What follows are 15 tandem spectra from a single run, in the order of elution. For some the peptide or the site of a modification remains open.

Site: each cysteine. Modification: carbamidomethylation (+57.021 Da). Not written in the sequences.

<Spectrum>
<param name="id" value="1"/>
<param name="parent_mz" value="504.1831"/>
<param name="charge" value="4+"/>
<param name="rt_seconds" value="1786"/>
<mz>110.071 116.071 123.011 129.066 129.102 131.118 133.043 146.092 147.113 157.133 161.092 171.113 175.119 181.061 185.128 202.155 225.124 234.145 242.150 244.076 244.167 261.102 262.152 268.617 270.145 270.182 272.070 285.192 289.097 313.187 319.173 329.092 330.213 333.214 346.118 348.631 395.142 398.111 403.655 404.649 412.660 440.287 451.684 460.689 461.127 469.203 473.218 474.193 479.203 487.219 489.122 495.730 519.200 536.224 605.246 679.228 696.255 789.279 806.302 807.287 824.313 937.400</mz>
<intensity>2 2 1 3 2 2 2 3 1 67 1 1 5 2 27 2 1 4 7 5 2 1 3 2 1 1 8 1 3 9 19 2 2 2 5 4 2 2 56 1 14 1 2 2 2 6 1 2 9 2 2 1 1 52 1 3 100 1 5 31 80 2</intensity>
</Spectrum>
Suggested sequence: unknown

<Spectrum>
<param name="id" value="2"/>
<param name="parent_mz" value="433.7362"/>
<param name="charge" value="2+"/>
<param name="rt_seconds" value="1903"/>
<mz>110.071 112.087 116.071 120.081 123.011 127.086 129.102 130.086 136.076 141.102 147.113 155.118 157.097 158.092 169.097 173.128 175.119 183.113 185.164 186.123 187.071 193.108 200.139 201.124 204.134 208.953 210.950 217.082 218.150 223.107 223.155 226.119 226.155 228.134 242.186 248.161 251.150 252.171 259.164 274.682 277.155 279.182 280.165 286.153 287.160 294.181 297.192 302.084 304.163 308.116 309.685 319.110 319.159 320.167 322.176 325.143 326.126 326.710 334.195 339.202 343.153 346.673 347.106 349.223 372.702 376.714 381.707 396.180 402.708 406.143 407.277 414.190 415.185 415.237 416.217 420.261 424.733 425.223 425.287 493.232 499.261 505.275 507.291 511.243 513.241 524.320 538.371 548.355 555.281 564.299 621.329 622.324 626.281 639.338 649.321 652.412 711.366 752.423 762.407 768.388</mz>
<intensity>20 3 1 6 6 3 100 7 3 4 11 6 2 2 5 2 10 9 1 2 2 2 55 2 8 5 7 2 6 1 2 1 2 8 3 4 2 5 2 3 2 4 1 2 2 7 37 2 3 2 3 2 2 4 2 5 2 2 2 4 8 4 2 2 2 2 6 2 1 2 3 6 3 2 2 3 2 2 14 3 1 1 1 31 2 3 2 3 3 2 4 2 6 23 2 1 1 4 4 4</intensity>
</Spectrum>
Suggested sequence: no peptide assigned

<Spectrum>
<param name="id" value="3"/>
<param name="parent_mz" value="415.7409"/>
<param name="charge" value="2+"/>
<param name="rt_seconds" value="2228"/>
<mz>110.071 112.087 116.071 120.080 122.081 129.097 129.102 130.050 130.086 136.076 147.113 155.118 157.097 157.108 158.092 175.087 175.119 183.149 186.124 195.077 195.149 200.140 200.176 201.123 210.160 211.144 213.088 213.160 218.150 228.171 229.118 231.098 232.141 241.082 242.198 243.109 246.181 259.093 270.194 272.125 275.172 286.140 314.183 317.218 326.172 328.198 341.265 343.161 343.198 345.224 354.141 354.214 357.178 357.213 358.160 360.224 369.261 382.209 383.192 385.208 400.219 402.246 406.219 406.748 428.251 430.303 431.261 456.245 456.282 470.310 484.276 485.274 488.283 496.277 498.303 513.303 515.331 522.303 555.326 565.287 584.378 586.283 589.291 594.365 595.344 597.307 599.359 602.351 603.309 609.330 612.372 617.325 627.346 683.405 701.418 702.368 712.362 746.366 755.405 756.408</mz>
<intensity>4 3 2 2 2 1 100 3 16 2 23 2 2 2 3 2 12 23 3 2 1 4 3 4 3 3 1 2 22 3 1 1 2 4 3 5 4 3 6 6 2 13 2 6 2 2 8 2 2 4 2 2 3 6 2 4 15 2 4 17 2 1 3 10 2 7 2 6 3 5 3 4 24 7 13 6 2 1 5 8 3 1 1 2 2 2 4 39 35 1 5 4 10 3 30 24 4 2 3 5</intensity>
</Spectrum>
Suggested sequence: no peptide assigned
Several fragments fit a peptide of similar m/z: RLVEEEGANVK, charge 3, m/z 415.23; its peaks: y1 147.11, y2 246.18, b2 270.19, y3 360.22, b3 369.26, y4 431.26, y5 488.28, b4 498.30, y6 617.33, b5 627.35, y7 746.37

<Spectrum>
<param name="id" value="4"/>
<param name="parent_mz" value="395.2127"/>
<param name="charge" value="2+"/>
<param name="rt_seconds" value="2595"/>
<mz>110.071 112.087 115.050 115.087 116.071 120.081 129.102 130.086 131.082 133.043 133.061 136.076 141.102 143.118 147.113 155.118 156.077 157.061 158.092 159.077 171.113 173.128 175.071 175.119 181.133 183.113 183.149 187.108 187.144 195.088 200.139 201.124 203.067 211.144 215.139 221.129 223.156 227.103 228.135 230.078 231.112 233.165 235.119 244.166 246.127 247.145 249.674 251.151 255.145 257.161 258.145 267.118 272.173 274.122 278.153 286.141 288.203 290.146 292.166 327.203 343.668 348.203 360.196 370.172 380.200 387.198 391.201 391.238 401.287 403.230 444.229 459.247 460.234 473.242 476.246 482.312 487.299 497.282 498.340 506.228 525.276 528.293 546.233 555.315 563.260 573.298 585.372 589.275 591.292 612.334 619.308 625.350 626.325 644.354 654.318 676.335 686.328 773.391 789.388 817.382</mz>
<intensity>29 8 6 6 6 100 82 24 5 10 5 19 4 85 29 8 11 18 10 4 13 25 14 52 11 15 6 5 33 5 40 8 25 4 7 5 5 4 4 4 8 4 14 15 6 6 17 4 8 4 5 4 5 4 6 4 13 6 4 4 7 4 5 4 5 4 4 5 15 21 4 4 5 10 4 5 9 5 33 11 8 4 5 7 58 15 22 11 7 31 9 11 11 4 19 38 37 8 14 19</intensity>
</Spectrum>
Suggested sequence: LGIDM[+15.9949]PK
Match probability: 95%
Fragment matches: {"147.11": "y1", "244.17": "y2", "391.20": "y3", "506.23": "y4", "619.31": "y5", "676.34": "y6", "171.11": "b2", "129.10": "y1-H2O", "130.09": "y1-NH3", "327.20": "y3-CH4SO", "555.32": "y5-CH4SO", "612.33": "y6-CH4SO", "143.12": "a2"}

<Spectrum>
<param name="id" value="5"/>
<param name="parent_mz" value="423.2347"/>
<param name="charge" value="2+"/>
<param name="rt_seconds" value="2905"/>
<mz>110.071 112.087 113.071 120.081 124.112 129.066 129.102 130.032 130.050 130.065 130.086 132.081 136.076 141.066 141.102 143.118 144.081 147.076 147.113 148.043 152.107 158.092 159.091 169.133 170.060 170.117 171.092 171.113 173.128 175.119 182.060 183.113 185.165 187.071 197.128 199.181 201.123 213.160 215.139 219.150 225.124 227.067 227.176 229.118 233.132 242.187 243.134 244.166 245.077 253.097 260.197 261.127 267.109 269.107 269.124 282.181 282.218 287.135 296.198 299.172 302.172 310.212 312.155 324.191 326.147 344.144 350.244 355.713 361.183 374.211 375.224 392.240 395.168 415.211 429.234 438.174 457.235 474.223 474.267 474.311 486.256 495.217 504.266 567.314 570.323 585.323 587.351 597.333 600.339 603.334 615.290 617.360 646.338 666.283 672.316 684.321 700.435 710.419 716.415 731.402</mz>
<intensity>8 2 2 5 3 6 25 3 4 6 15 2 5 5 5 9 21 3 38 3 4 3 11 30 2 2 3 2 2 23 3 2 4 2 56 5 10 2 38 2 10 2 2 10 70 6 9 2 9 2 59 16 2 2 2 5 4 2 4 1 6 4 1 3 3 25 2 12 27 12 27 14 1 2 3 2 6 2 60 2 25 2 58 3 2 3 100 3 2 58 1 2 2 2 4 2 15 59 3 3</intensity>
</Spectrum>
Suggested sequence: ELVEDLK
Match probability: 95%
Fragment matches: {"147.11": "y1", "260.20": "y2", "375.22": "y3", "504.27": "y4", "603.33": "y5", "302.17": "y5^2", "716.42": "y6", "243.13": "b2", "129.10": "y1-H2O", "130.09": "y1-NH3", "242.19": "y2-H2O", "486.26": "y4-H2O", "585.32": "y5-H2O", "225.12": "b2-H2O", "324.19": "b3-H2O", "215.14": "a2", "344.14": "int. VED"}

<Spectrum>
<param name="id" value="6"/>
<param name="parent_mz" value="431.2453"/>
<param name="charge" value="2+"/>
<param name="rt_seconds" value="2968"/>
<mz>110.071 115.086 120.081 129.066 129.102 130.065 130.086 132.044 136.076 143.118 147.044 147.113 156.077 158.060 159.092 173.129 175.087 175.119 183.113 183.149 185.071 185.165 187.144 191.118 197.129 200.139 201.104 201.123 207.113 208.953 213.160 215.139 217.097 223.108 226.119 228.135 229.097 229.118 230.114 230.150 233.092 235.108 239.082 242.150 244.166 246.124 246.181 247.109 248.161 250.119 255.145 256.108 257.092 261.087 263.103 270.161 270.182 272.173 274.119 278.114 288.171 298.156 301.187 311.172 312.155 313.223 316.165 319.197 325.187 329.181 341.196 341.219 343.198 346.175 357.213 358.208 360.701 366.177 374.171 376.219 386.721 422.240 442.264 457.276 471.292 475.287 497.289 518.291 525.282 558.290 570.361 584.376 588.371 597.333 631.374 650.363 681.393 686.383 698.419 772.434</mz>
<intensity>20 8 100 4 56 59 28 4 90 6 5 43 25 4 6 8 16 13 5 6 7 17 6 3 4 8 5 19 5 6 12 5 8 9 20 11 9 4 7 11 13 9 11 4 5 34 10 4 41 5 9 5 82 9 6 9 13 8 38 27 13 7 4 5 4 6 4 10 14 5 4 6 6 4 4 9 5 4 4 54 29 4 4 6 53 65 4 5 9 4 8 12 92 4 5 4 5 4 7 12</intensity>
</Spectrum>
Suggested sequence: YNIPQVK
Match probability: 85%
Close rivals: something else, probability 15%
Fragment matches: {"147.11": "y1", "246.18": "y2", "471.29": "y4", "584.38": "y5", "698.42": "y6", "278.11": "b2", "129.10": "y1-H2O", "130.09": "y1-NH3", "357.21": "y3-NH3", "681.39": "y6-NH3", "341.20": "y6-NH3^2", "261.09": "b2-NH3", "374.17": "b3-NH3", "250.12": "a2", "422.24": "p-H2O^2", "136.08": "imm. Y"}

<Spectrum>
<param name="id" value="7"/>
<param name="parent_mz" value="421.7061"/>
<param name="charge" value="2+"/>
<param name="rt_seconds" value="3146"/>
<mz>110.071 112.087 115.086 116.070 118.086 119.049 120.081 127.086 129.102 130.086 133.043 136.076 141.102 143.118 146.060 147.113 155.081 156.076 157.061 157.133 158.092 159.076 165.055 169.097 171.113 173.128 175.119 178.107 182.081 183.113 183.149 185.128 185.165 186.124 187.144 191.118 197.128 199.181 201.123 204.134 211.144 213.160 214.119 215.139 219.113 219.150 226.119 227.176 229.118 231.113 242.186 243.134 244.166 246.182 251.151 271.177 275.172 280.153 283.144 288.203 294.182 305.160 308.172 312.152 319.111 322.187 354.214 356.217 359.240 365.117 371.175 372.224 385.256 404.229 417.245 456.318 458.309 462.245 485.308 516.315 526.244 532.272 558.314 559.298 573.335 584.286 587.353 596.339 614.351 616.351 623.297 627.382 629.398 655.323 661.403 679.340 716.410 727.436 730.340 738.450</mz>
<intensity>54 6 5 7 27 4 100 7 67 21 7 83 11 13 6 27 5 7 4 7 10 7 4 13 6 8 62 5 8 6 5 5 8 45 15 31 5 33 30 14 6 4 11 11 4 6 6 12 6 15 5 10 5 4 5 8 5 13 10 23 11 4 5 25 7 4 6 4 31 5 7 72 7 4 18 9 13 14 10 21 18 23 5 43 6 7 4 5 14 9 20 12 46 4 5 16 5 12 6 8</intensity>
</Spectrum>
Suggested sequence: not identified

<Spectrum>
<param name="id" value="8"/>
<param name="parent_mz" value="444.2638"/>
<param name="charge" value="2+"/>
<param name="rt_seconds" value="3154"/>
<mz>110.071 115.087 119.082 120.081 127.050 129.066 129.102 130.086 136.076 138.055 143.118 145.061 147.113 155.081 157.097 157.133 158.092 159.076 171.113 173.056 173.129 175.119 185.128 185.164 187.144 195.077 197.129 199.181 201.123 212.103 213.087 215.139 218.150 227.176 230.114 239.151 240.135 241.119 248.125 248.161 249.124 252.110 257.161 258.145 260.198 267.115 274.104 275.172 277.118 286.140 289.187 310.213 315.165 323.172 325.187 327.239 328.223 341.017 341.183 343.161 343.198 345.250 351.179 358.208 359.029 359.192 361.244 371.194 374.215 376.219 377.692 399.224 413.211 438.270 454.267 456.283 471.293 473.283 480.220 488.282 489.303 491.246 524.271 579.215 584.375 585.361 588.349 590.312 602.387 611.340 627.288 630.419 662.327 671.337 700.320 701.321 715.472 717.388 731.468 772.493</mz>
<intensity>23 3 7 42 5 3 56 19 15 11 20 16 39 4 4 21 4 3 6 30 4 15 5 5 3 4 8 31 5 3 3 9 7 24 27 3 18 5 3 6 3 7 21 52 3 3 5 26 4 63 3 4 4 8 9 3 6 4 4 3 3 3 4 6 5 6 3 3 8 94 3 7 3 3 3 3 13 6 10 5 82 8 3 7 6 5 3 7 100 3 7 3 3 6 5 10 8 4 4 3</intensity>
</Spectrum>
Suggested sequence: ADVLIASAK
Match probability: 10%
Close rivals: ADVLAISAK, probability 10%; something else, probability 80%
Fragment matches (top candidate): {"147.11": "y1", "218.15": "y2", "376.22": "y4", "489.30": "y5", "602.39": "y6", "286.14": "b3", "399.22": "b4", "129.10": "y1-H2O", "130.09": "y1-NH3", "201.12": "y2-NH3", "358.21": "y4-H2O", "359.19": "y4-NH3", "471.29": "y5-H2O", "584.38": "y6-H2O", "585.36": "y6-NH3", "159.08": "a2", "258.15": "a3", "157.13": "int. IA-CO", "185.13": "int. IA", "199.18": "int. LI-CO", "212.10": "int. ASA-H2O", "227.18": "int. LI", "230.11": "int. ASA", "343.20": "int. IASA"}
Another precursor seems to contribute: HNVEFLVSDAAK, charge 3, m/z 443.90; its peaks: b2 252.11, y3 289.19, b3 351.18, b4 480.22, y5 491.25, y6 590.31, b5 627.29

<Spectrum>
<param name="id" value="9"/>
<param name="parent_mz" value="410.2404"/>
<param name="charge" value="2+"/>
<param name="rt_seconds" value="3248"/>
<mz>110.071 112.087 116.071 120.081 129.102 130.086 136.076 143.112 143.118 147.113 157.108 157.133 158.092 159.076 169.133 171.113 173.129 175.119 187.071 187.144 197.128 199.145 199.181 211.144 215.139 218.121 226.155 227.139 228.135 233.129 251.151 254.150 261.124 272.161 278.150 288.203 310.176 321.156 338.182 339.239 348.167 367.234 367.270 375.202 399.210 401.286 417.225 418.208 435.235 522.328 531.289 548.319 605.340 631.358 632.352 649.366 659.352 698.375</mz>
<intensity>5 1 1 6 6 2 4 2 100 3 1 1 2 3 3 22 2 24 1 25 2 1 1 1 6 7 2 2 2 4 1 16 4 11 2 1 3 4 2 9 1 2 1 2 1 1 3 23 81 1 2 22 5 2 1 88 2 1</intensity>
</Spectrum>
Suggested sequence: GITLPYR
Match probability: 85%
Close rivals: something else, probability 15%
Species: Dehalobacter restrictus
Fragment matches: {"175.12": "y1", "338.18": "y2", "435.24": "y3", "548.32": "y4", "649.37": "y5", "171.11": "b2", "272.16": "b3", "157.11": "y1-H2O", "158.09": "y1-NH3", "321.16": "y2-NH3", "417.23": "y3-H2O", "418.21": "y3-NH3", "531.29": "y4-NH3", "631.36": "y5-H2O", "254.15": "b3-H2O", "367.23": "b4-H2O", "143.12": "a2", "187.14": "int. IT-CO", "197.13": "int. IT-H2O", "211.14": "int. LP", "215.14": "int. IT", "233.13": "int. PY-CO", "261.12": "int. PY", "112.09": "imm. R-NH3", "136.08": "imm. Y"}

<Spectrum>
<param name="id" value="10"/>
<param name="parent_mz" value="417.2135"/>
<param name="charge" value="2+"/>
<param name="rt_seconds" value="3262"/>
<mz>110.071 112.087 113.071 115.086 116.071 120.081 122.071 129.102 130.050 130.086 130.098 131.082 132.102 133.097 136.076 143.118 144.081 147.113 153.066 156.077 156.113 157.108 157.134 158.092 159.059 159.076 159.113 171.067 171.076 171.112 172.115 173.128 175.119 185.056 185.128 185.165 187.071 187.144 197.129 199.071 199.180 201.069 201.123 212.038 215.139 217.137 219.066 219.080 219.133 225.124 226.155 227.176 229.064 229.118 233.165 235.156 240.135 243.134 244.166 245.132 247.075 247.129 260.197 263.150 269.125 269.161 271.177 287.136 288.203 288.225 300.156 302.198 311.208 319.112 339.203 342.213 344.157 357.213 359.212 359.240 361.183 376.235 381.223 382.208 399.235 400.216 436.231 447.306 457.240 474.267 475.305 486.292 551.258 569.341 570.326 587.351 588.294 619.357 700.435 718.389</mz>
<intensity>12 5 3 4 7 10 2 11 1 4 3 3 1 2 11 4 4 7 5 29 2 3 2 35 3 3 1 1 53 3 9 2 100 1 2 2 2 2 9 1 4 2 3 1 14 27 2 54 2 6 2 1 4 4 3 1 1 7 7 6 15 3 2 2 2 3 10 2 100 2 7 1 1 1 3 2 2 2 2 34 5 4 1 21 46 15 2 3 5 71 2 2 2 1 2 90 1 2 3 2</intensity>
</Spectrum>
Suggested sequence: DMIDAIR
Match probability: 95%
Fragment matches: {"175.12": "y1", "288.20": "y2", "359.24": "y3", "474.27": "y4", "587.35": "y5", "718.39": "y6", "247.08": "b2", "157.11": "y1-H2O", "158.09": "y1-NH3", "271.18": "y2-NH3", "342.21": "y3-NH3", "457.24": "y4-NH3", "569.34": "y5-H2O", "570.33": "y5-NH3", "229.06": "b2-H2O", "219.08": "a2", "157.13": "int. AI-CO", "159.08": "int. DA-CO", "185.13": "int. AI", "187.07": "int. DA", "201.12": "int. ID-CO", "217.14": "int. MI-CO", "229.12": "int. ID", "245.13": "int. MI", "300.16": "int. IDA", "112.09": "imm. R-NH3"}

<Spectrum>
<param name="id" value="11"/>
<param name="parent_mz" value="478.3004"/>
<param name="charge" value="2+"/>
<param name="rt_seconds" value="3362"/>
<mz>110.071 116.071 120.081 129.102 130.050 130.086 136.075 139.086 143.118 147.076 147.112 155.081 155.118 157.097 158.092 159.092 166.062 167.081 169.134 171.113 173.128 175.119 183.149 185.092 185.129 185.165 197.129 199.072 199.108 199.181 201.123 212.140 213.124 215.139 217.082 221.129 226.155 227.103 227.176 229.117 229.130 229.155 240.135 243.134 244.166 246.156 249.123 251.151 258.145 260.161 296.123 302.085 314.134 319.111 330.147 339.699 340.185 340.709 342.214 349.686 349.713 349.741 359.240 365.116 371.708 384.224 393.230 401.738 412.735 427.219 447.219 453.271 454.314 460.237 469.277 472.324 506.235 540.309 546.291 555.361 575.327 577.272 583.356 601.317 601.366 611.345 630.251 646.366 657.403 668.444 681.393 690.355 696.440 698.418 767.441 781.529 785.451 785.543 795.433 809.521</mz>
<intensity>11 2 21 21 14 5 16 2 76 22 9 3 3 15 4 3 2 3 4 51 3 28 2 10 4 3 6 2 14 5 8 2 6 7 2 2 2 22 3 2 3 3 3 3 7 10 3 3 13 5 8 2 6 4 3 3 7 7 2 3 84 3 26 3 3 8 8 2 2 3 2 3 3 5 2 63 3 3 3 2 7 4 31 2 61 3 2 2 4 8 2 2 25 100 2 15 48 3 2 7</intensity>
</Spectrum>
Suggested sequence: RVVVEIIQ
Match probability: 65%
Close rivals: something else, probability 35%
Fragment matches: {"147.08": "y1", "260.16": "y2", "454.31": "b4", "583.36": "b5", "696.44": "b6", "809.52": "b7", "130.05": "y1-NH3", "243.13": "y2-NH3", "555.36": "a5", "668.44": "a6", "781.53": "a7"}

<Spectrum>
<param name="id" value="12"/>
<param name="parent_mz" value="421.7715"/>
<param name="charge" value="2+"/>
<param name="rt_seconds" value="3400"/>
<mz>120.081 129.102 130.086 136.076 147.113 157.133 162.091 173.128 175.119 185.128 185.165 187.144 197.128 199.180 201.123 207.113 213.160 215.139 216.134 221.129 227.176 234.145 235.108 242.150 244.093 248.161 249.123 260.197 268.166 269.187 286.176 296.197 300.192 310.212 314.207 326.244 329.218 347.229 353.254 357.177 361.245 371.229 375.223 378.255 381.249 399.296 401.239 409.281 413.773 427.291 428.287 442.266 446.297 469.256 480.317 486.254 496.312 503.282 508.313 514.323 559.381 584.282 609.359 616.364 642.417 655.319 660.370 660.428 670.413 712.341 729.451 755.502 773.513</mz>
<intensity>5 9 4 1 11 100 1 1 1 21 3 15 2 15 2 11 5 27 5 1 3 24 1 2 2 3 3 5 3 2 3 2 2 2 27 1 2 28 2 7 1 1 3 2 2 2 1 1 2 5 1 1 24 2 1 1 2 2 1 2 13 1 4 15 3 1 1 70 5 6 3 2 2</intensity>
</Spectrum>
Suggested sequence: LILQDLK
Match probability: 90%
Fragment matches: {"147.11": "y1", "260.20": "y2", "375.22": "y3", "503.28": "y4", "616.36": "y5", "729.45": "y6", "227.18": "b2", "129.10": "y1-H2O", "130.09": "y1-NH3", "486.25": "y4-NH3", "199.18": "a2"}

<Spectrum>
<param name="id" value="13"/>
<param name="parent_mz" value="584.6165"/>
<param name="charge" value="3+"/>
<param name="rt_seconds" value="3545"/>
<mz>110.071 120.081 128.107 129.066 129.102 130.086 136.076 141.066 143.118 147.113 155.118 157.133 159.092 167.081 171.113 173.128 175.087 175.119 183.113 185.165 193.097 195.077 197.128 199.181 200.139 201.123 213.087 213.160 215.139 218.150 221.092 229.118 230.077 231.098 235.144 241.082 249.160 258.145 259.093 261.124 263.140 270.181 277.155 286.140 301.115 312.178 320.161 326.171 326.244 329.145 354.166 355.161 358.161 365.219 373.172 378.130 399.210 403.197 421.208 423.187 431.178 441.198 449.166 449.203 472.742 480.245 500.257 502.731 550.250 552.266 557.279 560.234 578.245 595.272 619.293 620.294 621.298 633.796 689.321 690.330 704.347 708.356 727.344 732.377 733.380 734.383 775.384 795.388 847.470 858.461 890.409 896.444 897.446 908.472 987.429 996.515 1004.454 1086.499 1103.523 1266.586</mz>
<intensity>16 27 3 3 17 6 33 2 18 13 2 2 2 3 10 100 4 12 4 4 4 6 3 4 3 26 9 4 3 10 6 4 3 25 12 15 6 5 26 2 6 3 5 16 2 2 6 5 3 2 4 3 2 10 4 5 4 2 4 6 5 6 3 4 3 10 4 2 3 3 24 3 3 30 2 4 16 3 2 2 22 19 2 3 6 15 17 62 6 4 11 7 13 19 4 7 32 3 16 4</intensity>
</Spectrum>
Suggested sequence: unidentified

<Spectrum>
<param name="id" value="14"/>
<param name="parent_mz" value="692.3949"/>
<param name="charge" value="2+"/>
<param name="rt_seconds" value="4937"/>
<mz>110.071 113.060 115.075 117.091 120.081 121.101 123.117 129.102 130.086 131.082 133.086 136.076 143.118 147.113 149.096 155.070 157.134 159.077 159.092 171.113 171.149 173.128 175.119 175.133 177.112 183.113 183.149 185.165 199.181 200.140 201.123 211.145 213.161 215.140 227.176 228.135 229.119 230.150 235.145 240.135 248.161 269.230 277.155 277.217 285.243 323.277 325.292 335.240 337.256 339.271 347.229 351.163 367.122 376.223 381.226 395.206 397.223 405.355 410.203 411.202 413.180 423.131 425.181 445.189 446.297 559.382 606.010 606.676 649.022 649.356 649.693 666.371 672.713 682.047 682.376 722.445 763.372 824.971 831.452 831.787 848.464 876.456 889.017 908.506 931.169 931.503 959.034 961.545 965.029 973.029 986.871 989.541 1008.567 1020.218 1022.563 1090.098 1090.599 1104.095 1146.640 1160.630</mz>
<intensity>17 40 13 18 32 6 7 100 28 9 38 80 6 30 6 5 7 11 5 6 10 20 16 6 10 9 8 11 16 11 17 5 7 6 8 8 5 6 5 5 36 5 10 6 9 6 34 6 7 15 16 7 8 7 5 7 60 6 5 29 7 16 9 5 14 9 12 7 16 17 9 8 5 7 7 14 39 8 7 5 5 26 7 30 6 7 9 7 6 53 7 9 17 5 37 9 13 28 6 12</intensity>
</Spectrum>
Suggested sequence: no peptide assigned

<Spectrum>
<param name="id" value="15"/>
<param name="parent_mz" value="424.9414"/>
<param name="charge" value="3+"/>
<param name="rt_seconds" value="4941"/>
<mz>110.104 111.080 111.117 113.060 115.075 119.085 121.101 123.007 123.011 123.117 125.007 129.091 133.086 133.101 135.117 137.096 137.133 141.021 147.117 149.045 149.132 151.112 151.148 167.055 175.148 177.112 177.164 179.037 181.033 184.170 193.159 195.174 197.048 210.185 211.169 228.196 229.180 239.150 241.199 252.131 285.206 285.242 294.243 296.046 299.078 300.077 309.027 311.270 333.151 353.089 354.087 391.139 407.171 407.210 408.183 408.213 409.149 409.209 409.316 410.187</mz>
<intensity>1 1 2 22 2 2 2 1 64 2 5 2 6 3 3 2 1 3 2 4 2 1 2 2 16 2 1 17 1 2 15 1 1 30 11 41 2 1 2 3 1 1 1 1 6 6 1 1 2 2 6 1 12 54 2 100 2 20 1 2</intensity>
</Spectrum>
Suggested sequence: unknown

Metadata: The digest was prepared with trypsin. Recorded with HCD fragmentation (instrument: Orbitrap Exploris 480).